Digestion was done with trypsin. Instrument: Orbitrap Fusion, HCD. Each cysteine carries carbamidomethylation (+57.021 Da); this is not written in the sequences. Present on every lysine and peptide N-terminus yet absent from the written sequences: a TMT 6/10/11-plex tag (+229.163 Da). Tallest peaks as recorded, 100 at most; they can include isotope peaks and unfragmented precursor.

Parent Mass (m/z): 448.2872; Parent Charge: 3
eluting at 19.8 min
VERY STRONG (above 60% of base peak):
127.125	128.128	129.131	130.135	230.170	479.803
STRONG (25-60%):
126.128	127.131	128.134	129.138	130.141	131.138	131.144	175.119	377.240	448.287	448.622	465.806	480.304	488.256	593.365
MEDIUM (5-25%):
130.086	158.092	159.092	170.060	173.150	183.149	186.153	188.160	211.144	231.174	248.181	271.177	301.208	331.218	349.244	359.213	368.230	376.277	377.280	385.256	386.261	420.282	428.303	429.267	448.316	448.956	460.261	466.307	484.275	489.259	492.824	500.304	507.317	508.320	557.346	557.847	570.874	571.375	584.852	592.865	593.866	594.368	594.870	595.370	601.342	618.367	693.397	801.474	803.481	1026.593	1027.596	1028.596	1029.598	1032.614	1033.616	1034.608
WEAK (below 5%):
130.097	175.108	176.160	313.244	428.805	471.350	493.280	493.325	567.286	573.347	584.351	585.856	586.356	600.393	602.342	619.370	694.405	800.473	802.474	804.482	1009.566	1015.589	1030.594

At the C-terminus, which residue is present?
Arginine, written R.

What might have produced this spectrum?
EELKPIR (almost certain)

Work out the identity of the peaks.
y1 = 175.119; y3 = 385.256; y5 2+ = 428.303; y6 2+ = 492.824; b1 = 359.213; b2 = 488.256; b3 = 601.342; b4 2+ = 479.803; y1-NH3 = 158.092; y2-NH3 = 271.177; y3-NH3 = 368.230; a1 = 331.218; a2 = 460.261; a3 = 573.347; parent 3+ = 448.287; ELK internal = 600.393; tag ion = 230.170; tag reporter = 126.128; tag reporter = 127.125; tag reporter = 127.131; tag reporter = 128.128; tag reporter = 128.134; tag reporter = 129.131; tag reporter = 129.138; tag reporter = 130.135; tag reporter = 130.141; tag reporter = 131.138; tag reporter = 131.144; tag ion 13C = 231.174; y3 13C = 386.261; y5 2+ 13C = 428.805; parent 3+ 13C = 448.622; parent 3+ 13C2 = 448.956; b4 2+ 13C = 480.304; b2 13C = 489.259; y6 2+ 13C = 493.325; b3 13C = 602.342